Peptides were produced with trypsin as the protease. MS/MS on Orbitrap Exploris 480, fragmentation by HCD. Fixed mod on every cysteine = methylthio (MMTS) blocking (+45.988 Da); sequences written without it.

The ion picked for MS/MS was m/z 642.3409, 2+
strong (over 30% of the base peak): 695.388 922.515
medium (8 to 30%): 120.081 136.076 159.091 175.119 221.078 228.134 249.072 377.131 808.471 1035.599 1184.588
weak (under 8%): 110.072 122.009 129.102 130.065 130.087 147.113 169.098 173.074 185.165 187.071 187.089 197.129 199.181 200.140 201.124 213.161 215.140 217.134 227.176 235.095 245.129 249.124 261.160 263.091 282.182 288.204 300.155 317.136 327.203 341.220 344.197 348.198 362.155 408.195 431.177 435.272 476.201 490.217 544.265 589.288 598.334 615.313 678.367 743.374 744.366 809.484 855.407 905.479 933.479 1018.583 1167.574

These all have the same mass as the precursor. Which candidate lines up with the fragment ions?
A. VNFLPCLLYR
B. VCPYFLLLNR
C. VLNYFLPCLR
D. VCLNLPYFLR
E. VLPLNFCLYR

Answer: D

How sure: 0.99
Peaks accounted for:
mz,ion
120.081,immonium F
136.076,immonium Y
175.119,y1
200.140,int. LN-28
221.078,a2
228.134,int. LN
235.095,int. CL-28
249.072,b2
261.160,int. FL
263.091,int. CL
288.204,y2
341.220,int. LNL
348.198,y5^2+
362.155,b3
377.131,int. CLN
408.195,int. PYF
435.272,y3
476.201,b4
490.217,int. CLNL
589.288,b5
598.334,y4
678.367,y5-17
695.388,y5
808.471,y6
922.515,y7
1035.599,y8
1167.574,y9-17
1184.588,y9